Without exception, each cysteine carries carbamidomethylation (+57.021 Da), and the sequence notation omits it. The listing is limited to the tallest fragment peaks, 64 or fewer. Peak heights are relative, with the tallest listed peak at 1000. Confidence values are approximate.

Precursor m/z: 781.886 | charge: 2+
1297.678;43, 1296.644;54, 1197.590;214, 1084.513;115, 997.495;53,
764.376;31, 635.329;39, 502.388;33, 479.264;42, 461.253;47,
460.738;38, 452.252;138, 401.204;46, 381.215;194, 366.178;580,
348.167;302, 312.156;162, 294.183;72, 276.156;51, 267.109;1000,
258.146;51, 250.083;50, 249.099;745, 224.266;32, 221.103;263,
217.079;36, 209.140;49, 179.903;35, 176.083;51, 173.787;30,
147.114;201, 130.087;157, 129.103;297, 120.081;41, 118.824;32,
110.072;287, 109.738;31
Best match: EHVLSTYNTELEK
Confidence: almost certain
Mods: none
Chemical formula: C68H107N17O25
Calculated mass: 1561.7624 Da
Explained intensity: 74%
Backbone bonds with an ion: 6 of 12
Source protein: CAP20 protein (SMACR_08248, A0A8S8ZSI2)
Position in protein: 130-142
Taxon: Sordaria macrospora
Precursor neutral mass: 1561.757 Da
Ion assignments: b2 267.11; b2-H2O 249.10; b3 366.18; b3-H2O 348.17; y1-H2O 129.10; imm. H 110.07; y10 1197.59; y1 147.11; y1-NH3 130.09; y9 1084.51; y11 1296.64; y8 997.50; y2 276.16; y2-H2O 258.15; b4-H2O 461.25; b4 479.26

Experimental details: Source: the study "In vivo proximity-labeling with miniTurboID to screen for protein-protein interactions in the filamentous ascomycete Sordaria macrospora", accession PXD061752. The sample derives from Sordaria macrospora. Mycelium grown 3 days in BMM, biotin pulse; lysis, Strep-Tactin affinity capture of biotinylated proteins, SDS-PAGE, in-gel trypsin digestion, C18 StageTips; nanoLC C18 on Q Exactive HF, data-dependent top10 HCD; MaxQuant LFQ. Recorded for this sample: material: mycelium, biotin affinity-enriched proteins; medium: Biomalt maize medium. Digestion was done with trypsin. MS used: Q Exactive HF. Fragment m/z values are singly charged equivalents where a charge could be assigned, and as recorded otherwise.